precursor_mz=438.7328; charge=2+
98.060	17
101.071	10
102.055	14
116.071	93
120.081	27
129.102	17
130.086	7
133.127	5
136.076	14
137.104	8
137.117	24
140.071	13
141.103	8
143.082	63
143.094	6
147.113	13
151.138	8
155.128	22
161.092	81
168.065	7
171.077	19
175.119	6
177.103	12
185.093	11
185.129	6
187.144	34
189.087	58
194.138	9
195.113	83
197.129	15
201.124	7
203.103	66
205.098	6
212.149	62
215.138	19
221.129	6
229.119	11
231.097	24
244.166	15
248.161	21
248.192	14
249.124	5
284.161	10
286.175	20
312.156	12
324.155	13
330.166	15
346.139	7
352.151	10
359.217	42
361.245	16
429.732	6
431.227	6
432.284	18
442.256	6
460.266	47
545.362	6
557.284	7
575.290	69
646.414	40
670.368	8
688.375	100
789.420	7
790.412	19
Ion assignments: 120.081 = F immonium, 137.117 = y_1-H2O, 155.128 = y_1, 161.092 = a_2, 171.077 = b_2-H2O, 189.087 = b_2, 194.138 = y_2-H2O, 212.149 = y_2, 284.161 = b_3-H2O, 312.156 = internal TLD-H2O, 330.166 = internal TLD, 359.217 = y_3, 442.256 = y_4-H2O, 460.266 = y_4, 557.284 = y_5-H2O, 575.290 = y_5, 670.368 = y_6-H2O, 688.375 = y_6, 789.420 = y_7
Leading candidate: STLDTFGK[Label:13C(6)15N(2)] 99%
Molecular formula: C32[13C]6H61N7[15N]2O14 | Calculated mass: 875.4480 Da | Precursor error: +3.5 ppm | Taxon: Homo sapiens | Neutral mass: 875.451 Da | Stretches of unproven order: none

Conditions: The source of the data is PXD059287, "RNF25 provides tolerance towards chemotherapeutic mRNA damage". Derived from Homo sapiens. The protein sample was treated with trypsin for digestion. The mass spectrometer used was Q Exactive Plus, with HCD as the fragmentation method.